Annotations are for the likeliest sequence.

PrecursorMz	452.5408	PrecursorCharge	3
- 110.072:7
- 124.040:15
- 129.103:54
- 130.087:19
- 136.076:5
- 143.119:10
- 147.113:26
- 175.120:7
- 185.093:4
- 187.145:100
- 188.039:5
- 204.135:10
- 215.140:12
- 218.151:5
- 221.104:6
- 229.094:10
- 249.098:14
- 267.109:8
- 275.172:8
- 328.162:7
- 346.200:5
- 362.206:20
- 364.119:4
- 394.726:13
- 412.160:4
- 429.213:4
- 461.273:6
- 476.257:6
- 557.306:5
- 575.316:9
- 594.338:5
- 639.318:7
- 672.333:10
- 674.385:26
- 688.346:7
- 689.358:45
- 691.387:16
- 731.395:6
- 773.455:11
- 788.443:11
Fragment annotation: 147.11 y(1), 594.34 y(6), 691.39 y(7), 346.20 y(7)++, 788.44 y(8), 394.73 y(8)++, 129.10 y(1)-H2O, 130.09 y(1)-NH3, 110.07 H immonium
Top hit: GM(ox)TM(ox)DPPGPHGVK
Conf.: fairly high
Not ruled out: none close
PTMs: oxidation on M2 and oxidation on M4
Chemical formula: C56H90N16O19S2
Calculated mass: 1354.6010 Da
Matched intensity: 28%
Bonds covered: 4 of 12
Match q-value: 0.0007
Residues the ladder does not order: G1-D5, G8-V12

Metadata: For digestion, trypsin was used. Ion dissociation was performed by HCD.